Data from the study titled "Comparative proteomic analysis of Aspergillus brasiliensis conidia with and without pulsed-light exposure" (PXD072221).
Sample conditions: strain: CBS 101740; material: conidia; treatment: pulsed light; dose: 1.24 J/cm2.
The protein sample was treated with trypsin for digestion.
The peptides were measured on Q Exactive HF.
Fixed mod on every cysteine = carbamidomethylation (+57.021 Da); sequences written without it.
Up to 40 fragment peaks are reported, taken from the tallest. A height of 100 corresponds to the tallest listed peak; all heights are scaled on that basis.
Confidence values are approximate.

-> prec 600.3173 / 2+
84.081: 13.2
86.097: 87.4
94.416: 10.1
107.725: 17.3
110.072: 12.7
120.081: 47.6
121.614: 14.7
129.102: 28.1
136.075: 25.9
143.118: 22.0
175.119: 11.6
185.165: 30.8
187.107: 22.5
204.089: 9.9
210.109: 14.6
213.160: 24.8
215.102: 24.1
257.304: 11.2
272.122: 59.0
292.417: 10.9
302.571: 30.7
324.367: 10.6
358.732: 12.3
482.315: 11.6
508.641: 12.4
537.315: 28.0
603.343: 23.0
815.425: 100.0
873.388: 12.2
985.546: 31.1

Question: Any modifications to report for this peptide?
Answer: No, there is none to report.

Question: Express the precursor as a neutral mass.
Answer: That works out to 1198.620 Da: (m/z − 1.00728) × 2.

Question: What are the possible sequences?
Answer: {"DVGIPDSDIIR": "99%"}

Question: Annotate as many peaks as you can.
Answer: 175.119 = y_1 | 603.343 = y_5 | 815.425 = y_7 | 985.546 = y_9 | 215.102 = b_2 | 272.122 = b_3 | 187.107 = a_2 | 86.097 = imm(L/I)

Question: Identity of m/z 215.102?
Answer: The ion b_2 accounts for m/z 215.102: the first 2 residues (DV), charge 1+.